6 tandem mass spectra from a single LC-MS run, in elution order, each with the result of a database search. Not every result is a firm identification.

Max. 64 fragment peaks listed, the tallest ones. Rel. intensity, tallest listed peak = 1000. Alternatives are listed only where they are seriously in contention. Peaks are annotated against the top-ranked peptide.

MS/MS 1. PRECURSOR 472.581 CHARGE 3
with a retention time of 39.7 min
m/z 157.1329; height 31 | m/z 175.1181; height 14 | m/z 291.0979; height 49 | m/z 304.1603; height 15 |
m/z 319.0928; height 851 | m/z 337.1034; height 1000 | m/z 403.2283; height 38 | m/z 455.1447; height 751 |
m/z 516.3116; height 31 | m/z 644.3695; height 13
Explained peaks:
403.23 y3
157.13 a2
516.31 y4
304.16 y2
175.12 y1
644.37 y5
Best hit: ALGWTNEQIVER
Assignment confidence: fairly confident
Could also be: -

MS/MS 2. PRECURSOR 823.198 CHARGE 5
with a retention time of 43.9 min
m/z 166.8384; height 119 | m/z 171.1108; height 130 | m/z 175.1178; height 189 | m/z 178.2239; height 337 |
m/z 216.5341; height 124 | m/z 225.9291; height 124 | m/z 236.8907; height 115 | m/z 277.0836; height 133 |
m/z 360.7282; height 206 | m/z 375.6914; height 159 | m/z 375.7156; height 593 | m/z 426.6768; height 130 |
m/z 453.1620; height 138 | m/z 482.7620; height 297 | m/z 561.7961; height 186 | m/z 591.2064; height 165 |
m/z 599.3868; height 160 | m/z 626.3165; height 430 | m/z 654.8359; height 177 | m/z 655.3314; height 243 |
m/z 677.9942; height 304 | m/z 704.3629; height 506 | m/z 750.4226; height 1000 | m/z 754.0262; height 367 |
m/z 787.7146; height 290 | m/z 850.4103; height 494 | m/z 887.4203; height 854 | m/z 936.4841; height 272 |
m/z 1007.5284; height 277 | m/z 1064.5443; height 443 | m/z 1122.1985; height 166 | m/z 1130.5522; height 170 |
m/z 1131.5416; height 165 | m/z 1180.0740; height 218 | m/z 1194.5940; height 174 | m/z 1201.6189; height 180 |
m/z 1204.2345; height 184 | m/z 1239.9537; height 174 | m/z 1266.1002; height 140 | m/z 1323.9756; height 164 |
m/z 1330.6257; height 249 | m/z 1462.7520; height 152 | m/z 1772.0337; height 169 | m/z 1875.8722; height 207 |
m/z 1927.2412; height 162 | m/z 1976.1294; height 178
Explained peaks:
750.42 y6
375.72 y6²⁺
704.36 b13²⁺
1064.54 y10
626.32 b11²⁺
754.03 b21³⁺
677.99 b19³⁺
482.76 b8²⁺
1007.53 y9
936.48 y8
1180.07 b22²⁺
360.73 b6²⁺
175.12 y1
561.80 b10²⁺
1266.10 b24²⁺
277.08 int M(ox)E
Best hit: LRVITHEDGTEGVLSDGDHVEVGDQLM(ox)EGAADPHEVLR
Assignment confidence: fairly confident
Could also be: -

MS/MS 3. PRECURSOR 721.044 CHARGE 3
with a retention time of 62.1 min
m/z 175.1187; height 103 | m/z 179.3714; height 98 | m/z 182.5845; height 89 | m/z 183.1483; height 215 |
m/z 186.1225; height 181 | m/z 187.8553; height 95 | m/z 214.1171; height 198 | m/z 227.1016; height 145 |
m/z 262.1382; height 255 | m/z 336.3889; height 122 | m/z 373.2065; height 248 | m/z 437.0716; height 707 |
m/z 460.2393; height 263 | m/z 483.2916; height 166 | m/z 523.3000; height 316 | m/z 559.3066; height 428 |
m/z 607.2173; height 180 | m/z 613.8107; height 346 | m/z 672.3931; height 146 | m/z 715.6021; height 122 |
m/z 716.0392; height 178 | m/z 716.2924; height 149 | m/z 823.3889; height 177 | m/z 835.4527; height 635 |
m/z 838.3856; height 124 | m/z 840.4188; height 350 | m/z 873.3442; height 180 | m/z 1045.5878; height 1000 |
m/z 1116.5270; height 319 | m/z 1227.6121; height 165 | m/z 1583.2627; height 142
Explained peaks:
1045.59 y9
835.45 y7
559.31 y5
840.42 b8
1116.53 b10
523.30 y9²⁺
460.24 y4
373.21 y3
214.12 int VN
186.12 int VN-CO
823.39 b8-NH3
483.29 b5
672.39 y6
227.10 int EP
Best hit: LGVNVDQNFEPLYIVSPEK
Assignment confidence: fairly confident
Could also be: -

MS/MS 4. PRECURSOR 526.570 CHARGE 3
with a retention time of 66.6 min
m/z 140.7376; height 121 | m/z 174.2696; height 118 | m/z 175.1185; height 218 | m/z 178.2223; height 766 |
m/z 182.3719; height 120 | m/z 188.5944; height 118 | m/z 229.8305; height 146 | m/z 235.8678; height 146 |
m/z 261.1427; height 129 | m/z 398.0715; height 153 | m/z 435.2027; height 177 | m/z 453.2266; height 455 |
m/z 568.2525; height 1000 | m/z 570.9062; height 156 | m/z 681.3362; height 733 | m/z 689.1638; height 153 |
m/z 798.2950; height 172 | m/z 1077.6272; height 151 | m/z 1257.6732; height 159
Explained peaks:
568.25 y4
681.34 y5
453.23 y3
175.12 y1
798.30 b7
Best hit: MTSEYADVLDMFR
Assignment confidence: fairly confident
Could also be: -

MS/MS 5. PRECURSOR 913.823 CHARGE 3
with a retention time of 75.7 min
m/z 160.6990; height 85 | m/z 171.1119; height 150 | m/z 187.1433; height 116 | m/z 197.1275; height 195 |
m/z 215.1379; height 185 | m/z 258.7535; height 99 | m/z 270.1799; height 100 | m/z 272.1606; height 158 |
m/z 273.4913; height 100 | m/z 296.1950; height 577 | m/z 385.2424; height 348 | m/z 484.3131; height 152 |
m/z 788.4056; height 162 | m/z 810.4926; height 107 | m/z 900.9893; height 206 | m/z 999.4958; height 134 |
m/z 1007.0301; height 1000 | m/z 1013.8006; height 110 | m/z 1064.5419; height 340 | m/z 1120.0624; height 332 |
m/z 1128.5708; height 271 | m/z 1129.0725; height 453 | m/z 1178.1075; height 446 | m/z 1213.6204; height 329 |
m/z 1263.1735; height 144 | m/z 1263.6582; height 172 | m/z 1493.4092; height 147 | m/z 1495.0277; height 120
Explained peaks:
1007.03 y18²⁺
296.20 b3-H2O
1129.07 y20²⁺ iso1
1178.11 y21²⁺
385.24 b4
1064.54 y19²⁺
1120.06 y20-NH3²⁺
1213.62 y22²⁺
1128.57 y20²⁺
900.99 y16²⁺
197.13 b2-H2O
215.14 b2
788.41 y7
272.16 int TVA
484.31 b5
171.11 int VA
187.14 a2
270.18 int VAV
Best hit: LTVAVQDPDSLRPFADLIADELNVK
Assignment confidence: fairly confident
Could also be: -

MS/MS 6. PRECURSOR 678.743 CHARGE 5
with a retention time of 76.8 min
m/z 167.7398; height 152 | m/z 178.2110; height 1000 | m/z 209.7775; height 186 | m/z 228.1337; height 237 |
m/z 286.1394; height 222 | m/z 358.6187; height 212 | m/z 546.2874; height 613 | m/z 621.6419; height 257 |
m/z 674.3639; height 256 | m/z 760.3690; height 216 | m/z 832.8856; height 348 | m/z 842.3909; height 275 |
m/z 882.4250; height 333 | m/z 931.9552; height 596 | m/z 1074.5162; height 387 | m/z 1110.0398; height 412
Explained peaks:
546.29 y4
931.96 y15²⁺
1110.04 y19²⁺
1074.52 y18²⁺
832.89 y13²⁺
882.43 y14²⁺
621.64 y15³⁺
228.13 int LN
286.14 int DGI
760.37 b7
Best hit: LTDSIETALNLADGIVVLEFVDREDDHPHR
Assignment confidence: tentative
Could also be: -

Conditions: The sample under study is from Mycolicibacterium smegmatis. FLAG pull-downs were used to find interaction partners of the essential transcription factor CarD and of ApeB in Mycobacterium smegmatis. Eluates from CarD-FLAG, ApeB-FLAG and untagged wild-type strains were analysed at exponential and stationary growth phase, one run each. Sample details: material: cells; genotype: CarD-FLAG; treatment: anhydrotetracycline induction; dose: 1 ng/mL anhydrotetracycline; time: exponential phase (6 h); medium: Middlebrook 7H9 with 0.2% glycerol and 0.05% Tween 80; extract: anti-FLAG immunoprecipitation eluate. The digesting enzyme was trypsin. The spectra come from Orbitrap Fusion Lumos, and fragmentation was by HCD.